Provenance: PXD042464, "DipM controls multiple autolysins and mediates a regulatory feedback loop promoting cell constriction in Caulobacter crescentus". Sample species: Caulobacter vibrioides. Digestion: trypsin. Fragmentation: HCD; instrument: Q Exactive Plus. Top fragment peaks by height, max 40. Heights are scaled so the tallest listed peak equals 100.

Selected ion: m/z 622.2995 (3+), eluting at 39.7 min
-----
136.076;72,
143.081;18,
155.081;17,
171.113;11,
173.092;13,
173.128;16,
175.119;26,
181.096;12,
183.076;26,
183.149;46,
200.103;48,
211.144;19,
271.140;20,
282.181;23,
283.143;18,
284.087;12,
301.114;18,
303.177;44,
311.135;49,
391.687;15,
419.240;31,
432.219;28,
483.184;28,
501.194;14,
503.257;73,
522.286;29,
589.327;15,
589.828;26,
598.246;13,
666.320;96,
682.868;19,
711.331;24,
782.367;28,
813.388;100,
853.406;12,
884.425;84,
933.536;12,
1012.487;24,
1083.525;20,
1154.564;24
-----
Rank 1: EAQGDPIAAQAFYAEGAR
ID confidence: 99%
Modifications: none | Calculated mass: 1863.8751 Da | Error: +0.8 ppm | Intensity explained: 81% | Cleavages seen: 12 of 17 | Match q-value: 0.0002 | Source protein: Soluble lytic murein transglycosylase SdpA (sdpA, A0A0H3C7P1) | Protein positions: 388-405 | Species: Caulobacter vibrioides | Order not fixed by the main ion series: E1-D5, G16-A17
Fragment assignments:
mz,ion
136.076,imm(Y)
143.081,internal AA
173.092,a2
175.119,y1
183.076,b2-H2O
183.149,internal PI-CO
200.103,internal AQ
211.144,internal PI
271.140,internal AAQ
282.181,internal PIA
301.114,internal QGD
303.177,y3
311.135,b3-H2O
432.219,y4
483.184,b5-H2O
501.194,b5
503.257,y5
598.246,b6
666.320,y6
711.331,b7
782.367,b8
813.388,y7
853.406,b9
884.425,y8
1012.487,y9
1083.525,y10
1154.564,y11